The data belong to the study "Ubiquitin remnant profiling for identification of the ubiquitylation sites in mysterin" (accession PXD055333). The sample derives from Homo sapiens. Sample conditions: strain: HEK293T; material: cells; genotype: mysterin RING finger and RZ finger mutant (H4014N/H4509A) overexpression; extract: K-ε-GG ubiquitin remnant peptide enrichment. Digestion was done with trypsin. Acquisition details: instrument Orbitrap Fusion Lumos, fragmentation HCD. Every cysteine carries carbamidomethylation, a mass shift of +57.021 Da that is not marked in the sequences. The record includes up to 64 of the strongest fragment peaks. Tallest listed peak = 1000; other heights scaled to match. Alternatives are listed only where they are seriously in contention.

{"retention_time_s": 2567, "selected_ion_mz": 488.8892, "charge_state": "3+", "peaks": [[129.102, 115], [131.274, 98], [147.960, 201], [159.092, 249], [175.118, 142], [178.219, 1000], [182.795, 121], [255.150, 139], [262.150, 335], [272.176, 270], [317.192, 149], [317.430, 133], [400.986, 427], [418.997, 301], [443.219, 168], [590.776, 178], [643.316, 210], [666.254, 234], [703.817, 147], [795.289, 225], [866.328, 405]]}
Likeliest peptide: WLGK[GG]AEECDSR, probability 0.99
Chemical formula: C60H93N19O22S
Error: -0.4 ppm
Explained intensity: 35%
Bonds covered: 5 of 10
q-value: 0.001
Order not fixed by the main ion series: W1-K4, E7-D9
Interpreted peaks: imm. W = 159.092, y1 = 175.118, y2 = 262.150, a2 = 272.176, y5 = 666.254, y6 = 795.289, y7 = 866.328